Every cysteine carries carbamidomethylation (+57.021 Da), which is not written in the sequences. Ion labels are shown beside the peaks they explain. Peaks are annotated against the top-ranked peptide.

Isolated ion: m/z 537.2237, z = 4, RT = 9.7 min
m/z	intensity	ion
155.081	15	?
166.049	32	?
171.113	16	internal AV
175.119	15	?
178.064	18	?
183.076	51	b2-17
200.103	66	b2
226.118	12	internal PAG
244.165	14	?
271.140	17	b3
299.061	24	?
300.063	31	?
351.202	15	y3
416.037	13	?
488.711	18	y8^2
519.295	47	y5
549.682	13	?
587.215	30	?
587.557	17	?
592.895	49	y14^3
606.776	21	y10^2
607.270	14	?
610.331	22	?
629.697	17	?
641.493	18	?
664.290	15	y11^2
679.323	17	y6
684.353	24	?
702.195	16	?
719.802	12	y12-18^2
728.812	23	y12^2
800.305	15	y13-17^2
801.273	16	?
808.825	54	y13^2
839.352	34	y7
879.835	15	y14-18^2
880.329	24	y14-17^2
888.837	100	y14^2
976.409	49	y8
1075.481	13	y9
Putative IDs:
  AQAVCCEDHVHCCPAGFK	high
Modified residues: only the fixed ones
Theoretical neutral mass: 2144.8649 Da
Error: +0.4 ppm
Matched intensity: 66%
Bond coverage: 13 of 17
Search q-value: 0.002
Species: Canis lupus
Precursor neutral mass: 2144.866 Da
Specificity: one end was not made by the enzyme
Order not fixed by the main ion series: A1-Q2, P14-A15, G16-K18

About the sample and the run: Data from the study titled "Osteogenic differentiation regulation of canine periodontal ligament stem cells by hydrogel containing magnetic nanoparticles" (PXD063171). The material is from Canis lupus lupus. Conditions of this sample: material: periodontal ligament stem cells. Protease used: trypsin. The instrument used was Q Exactive.